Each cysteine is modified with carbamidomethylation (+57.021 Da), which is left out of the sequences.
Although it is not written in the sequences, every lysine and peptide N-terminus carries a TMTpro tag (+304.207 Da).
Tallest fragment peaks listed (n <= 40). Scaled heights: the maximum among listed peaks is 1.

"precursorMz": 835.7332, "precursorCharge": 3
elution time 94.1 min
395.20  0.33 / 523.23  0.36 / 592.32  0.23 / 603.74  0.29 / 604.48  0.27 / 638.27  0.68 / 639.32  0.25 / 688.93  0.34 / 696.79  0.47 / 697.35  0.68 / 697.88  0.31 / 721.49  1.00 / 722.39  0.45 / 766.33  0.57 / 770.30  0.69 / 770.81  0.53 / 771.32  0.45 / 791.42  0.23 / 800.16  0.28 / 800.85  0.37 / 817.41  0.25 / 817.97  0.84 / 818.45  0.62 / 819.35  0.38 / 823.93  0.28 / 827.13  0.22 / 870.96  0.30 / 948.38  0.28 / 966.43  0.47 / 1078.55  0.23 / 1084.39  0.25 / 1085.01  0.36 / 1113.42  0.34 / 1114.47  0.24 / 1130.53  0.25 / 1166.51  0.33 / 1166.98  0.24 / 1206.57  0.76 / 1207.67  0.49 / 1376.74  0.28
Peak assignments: {"395.20": "y_3", "523.23": "y_4", "638.27": "y_5", "766.33": "y_6", "966.43": "y_8", "1113.42": "y_9", "721.49": "b_4", "818.45": "b_5", "1206.57": "b_8", "603.74": "b_8^2", "696.79": "b_9^2", "770.30": "b_10^2", "1085.01": "b_16^2", "1166.51": "b_17^2", "948.38": "y_8-H2O", "639.32": "y_5 M+1", "722.39": "b_4 M+1", "819.35": "b_5 M+1", "1114.47": "y_9 M+1", "1207.67": "b_8 M+1"}
ID: VVSMPCVEWFEAQDQGYR
Conf.: 99%
Modified residues: only the fixed ones
Mass error: -0.5 ppm
Matched intensity: 58%
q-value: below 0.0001
Protein: Transketolase (KY5_1859, A0A291Q5W8)
Location: 607-624
Species: Streptomyces formicae
Residues whose order the peaks leave open: V1-M4, C6-E8, E11-A12

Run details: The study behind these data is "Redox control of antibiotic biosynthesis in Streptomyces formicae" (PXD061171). Derived from Streptomyces formicae. Recorded for this sample: material: whole-cell biomass; medium: SFM agar; time: 5 days growth. Digestion: trypsin. Fragmentation: CID; instrument: Orbitrap Eclipse. Expect fragment mass errors of up to 0.5 m/z.